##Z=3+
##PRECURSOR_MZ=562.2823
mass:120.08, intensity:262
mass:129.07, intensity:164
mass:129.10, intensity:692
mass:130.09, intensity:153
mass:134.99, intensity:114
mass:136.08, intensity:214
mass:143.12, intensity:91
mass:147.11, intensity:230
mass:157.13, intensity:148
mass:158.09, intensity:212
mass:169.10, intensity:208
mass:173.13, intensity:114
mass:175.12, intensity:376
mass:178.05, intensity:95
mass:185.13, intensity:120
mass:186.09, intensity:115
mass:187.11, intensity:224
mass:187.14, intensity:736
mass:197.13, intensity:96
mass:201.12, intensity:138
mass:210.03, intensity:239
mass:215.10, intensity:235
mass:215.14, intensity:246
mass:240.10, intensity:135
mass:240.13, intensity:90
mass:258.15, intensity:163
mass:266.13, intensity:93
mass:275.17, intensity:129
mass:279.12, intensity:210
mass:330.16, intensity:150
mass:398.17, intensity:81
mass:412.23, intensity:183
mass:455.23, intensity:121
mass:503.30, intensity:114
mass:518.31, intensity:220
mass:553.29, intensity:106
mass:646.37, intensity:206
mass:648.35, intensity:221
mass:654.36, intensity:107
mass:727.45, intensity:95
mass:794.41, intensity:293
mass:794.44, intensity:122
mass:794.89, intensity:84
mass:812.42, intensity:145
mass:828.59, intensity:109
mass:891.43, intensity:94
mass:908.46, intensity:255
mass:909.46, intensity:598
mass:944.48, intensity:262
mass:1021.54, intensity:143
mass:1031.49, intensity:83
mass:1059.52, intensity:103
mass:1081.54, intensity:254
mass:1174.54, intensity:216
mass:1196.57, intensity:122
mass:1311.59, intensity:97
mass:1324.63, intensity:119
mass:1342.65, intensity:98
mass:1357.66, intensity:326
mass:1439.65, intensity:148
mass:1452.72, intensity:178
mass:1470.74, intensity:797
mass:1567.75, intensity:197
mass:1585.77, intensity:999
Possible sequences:
1. VDLMREESALEHQK (confidence 99%)
PTMs: none; Chemical formula: C70H117N21O25S; Theoretical neutral mass: 1683.8250 Da; Error: +0.0 ppm; Bonds covered: 8 of 13; Protein match: Eukaryotic translation initiation factor 2 subunit gamma (GCD11, P32481); Location: 251-264; Taxon: Saccharomyces cerevisiae; Observed mass: 1683.825 Da
Peak labels:
mz,ion
129.10,y1-18
130.09,y1-17
147.11,y1
187.11,a2
215.10,b2
258.15,y2-17
275.17,y2
412.23,y3
654.36,y5
812.42,y7
1357.66,y11
1452.72,y12-18
1470.74,y12
1567.75,y13-18
1585.77,y13

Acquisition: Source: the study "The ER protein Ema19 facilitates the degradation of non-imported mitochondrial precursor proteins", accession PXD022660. The study's record names Chlamydomonas reinhardtii and Saccharomyces cerevisiae. Yeast grown in full glucose medium, glass-bead lysis, GFP-Trap pull-down, on-bead trypsin digest, C18 stage tips; 30 cm C18 column, 90 min gradient, Q Exactive HF, data-dependent top15 HCD. Experimental condition: material: cell lysate; medium: full medium with 2% glucose; extract: GFP-Trap co-immunoprecipitation, on-bead tryptic digest. Proteolytic enzyme: trypsin. Instrument | Q Exactive HF. Fragment peaks have been charge-reduced to 1+ wherever their charge could be determined.